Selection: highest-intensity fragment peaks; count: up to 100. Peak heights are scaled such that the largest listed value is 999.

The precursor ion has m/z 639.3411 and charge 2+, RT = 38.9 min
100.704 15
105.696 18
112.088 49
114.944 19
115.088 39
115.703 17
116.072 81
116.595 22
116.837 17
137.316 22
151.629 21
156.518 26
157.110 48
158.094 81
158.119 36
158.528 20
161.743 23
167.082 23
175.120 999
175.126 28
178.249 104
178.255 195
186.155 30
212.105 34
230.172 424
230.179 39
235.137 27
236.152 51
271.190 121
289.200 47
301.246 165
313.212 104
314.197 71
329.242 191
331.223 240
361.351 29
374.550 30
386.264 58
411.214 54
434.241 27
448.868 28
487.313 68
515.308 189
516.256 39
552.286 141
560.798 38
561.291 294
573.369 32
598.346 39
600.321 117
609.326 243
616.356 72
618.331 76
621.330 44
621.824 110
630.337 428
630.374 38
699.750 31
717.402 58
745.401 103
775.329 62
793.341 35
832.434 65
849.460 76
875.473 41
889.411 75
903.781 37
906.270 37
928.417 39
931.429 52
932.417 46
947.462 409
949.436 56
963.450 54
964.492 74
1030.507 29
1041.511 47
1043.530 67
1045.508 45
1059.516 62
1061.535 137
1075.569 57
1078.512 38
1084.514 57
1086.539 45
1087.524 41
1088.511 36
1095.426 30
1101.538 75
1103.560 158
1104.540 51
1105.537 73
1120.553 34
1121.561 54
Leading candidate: (tmt)-VGETESDRR
Estimated probability: 99%
Mods: a TMT 6/10/11-plex tag on the N-terminus | Theoretical neutral mass: 1276.6574 Da | Error: +8.0 ppm | Matched intensity: 55% | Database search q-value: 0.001 | Protein: Flagellar M-ring protein (Dhaf_4150, B8FTR6) | Location: 121-129 | Species: Desulfitobacterium hafniense | Observed mass: 1276.668 Da | Order taken from the database: none
Marked peaks: 175.12 -> y1; 331.22 -> y2; 949.44 -> y8; 329.24 -> b1; 386.26 -> b2; 515.31 -> b3; 616.36 -> b4; 745.40 -> b5; 832.43 -> b6; 947.46 -> b7; 1103.56 -> b8; 552.29 -> b8(2+); 157.11 -> y1-H2O; 158.09 -> y1-NH3; 313.21 -> y2-H2O; 314.20 -> y2-NH3; 516.26 -> y4-NH3; 931.43 -> y8-H2O; 932.42 -> y8-NH3; 598.35 -> b4-H2O; 1086.54 -> b8-NH3; 301.25 -> a1; 487.31 -> a3; 717.40 -> a5; 1075.57 -> a8; 630.34 -> parent-H2O(2+); 112.09 -> Imm-R-NH3; 230.17 -> cleaved tag

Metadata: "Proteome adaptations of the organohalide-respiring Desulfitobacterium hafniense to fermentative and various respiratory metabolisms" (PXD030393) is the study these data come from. The sample material stems from Desulfitobacterium hafniense DCB-2. Conditions of this sample: strain: DCB-2; material: cells; extract: OFF-Gel peptide fraction; fraction: 02. The proteins were cleaved with trypsin. Acquisition: HCD on Orbitrap Fusion Lumos.